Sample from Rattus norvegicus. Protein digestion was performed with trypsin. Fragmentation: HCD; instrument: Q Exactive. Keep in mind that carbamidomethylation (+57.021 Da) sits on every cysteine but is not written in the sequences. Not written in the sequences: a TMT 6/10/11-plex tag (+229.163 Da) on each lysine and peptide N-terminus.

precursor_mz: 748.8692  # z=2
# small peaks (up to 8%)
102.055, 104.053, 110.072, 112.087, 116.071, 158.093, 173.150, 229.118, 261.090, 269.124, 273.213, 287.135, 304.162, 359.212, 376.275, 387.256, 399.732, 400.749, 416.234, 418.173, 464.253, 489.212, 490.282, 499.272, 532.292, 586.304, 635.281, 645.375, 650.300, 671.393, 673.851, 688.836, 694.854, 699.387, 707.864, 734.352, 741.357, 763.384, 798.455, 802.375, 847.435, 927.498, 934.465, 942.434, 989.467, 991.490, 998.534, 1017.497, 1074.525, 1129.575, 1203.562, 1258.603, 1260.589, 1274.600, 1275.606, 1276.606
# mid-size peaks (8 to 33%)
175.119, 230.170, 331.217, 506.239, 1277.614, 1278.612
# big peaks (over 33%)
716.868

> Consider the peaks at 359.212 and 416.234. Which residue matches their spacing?
The gap amounts to 57.022; the matching residue is glycine (G) at residue mass 57.021.

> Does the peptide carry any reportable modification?
Yes, it carries oxidation on M3.

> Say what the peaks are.
precursor-CH4SO²⁺ at 716.868, y1 at 175.119, cleaved tag at 230.170, y4 at 506.239, a1 at 331.217, b7-CH4SO at 927.498, y10-CH4SO at 1074.525, b5-CH4SO at 699.387, b1 at 359.212, b8-CH4SO at 998.534, y8 at 934.465, y7 at 847.435, b6-CH4SO at 798.455, b4-CH4SO at 586.304, y2-NH3 at 287.135, y3-NH3 at 418.173, b3-CH4SO at 499.272, y1-NH3 at 158.093, immonium E at 102.055, b7 at 991.490, immonium M at 104.053, y6 at 734.352, b9-CH4SO at 1129.575, b4 at 650.300, y5 at 635.281, immonium R-NH3 at 112.087, b5 at 763.384, b2 at 416.234, y2 at 304.162, y9-CH4SO at 1017.497, y4-NH3 at 489.212

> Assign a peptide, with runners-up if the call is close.
EGM[+15.9949]SIVEAMER
Assignment confidence: very strong, 99%

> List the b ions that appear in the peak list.
b1, b2, b4, b5 and b7.

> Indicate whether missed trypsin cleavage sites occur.
Zero.

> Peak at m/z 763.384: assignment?
m/z 763.384 is identified as b5, representing the first 5 residues (EGMSI), charge 1+.

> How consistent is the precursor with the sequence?
The calculated value is m/z 748.8680, and the resulting error is +1.7 ppm.